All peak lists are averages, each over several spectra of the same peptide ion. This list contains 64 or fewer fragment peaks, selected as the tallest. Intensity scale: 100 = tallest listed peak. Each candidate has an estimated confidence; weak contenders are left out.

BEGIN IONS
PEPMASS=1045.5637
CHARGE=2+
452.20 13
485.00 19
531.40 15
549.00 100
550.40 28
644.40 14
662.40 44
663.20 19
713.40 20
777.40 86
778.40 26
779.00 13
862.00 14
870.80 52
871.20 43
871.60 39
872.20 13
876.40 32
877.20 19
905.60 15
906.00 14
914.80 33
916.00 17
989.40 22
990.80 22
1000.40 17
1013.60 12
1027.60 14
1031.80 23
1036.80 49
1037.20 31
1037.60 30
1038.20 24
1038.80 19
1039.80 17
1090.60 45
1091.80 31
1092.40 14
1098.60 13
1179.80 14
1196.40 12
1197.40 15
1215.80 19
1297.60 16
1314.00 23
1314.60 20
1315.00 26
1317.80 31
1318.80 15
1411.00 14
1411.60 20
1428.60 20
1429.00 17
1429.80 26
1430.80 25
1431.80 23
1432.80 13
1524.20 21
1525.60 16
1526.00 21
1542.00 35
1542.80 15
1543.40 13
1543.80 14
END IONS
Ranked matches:
- VYSPNVLNLTLVDLPGM(ox)TK, 0.99
Monoisotopic mass: 2089.1129 Da
Share of listed intensity explained: 42%
Residues the ladder does not order: V1-Y2, P4-L7, N8-L9, G16-K19
Labelled peaks: 452.20 -> y4, 549.00 -> y5, 644.40 -> y6-H2O, 662.40 -> y6, 777.40 -> y7, 778.40 -> y7 isotope, 870.80 -> y16^2, 876.40 -> y8, 914.80 -> y17^2, 989.40 -> y9, 1000.40 -> b9, 1036.80 -> prec-H2O^2, 1090.60 -> y10, 1317.80 -> y12, 1318.80 -> y12 isotope, 1428.60 -> b13, 1542.00 -> b14, 1542.80 -> b14 isotope

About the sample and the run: Sampled organism(s): Danio rerio. For these spectra the fragmentation method was CID. Low-resolution MS/MS; allow 0.5 m/z on fragment masses.